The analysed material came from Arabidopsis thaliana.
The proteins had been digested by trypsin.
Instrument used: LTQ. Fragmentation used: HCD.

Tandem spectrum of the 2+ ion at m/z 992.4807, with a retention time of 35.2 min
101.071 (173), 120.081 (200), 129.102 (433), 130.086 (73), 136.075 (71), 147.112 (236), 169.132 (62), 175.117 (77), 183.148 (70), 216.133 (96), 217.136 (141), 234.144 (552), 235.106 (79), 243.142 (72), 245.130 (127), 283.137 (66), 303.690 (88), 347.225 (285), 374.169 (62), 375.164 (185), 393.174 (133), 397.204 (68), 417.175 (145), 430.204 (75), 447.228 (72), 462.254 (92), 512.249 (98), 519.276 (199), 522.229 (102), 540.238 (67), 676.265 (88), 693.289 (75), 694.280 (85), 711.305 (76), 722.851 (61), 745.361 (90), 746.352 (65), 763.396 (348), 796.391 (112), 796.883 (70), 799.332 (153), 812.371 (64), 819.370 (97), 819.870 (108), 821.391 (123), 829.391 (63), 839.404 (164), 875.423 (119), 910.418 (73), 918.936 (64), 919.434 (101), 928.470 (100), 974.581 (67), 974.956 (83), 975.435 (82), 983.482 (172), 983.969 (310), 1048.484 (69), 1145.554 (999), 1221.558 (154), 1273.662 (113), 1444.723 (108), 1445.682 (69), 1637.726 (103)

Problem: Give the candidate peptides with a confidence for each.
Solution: FSGTFGNKPGGGNPFGDISK
Estimated confidence: 99%

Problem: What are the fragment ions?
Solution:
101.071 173 unknown
120.081 200 F immonium
129.102 433 y1-H2O
130.086 73 y1-NH3
136.075 71 unknown
147.112 236 y1
169.132 62 unknown
175.117 77 unknown
183.148 70 unknown
216.133 96 y2-H2O
217.136 141 unknown
234.144 552 y2
235.106 79 b2
243.142 72 internal NK
245.130 127 unknown
283.137 66 unknown
303.690 88 unknown
347.225 285 y3
374.169 62 unknown
375.164 185 b4-H2O
393.174 133 b4
397.204 68 unknown
417.175 145 internal PFGD
430.204 75 unknown
447.228 72 unknown
462.254 92 y4
512.249 98 a5
519.276 199 y5
522.229 102 b5-H2O
540.238 67 b5
676.265 88 unknown
693.289 75 b7-H2O
694.280 85 b7-NH3
711.305 76 b7
722.851 61 y15^2+
745.361 90 unknown
746.352 65 unknown
763.396 348 y7
796.391 112 y16^2+
796.883 70 unknown
799.332 153 unknown
812.371 64 unknown
819.370 97 b17^2+
819.870 108 b17^2+ M+1
821.391 123 b8-H2O
829.391 63 unknown
839.404 164 b8
875.423 119 y18^2+
910.418 73 b19-H2O^2+
918.936 64 y19^2+
919.434 101 b19^2+
928.470 100 unknown
974.581 67 unknown
974.956 83 unknown
975.435 82 unknown
983.482 172 parent-H2O^2+
983.969 310 parent-NH3^2+
1048.484 69 unknown
1145.554 999 y12
1221.558 154 b13
1273.662 113 y13
1444.723 108 y15
1445.682 69 unknown
1637.726 103 b17

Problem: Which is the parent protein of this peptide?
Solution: Pollen coat oleosin-glycine rich protein (A0MFE6), residues 118 to 137; it is shared, with other genes numbering 5.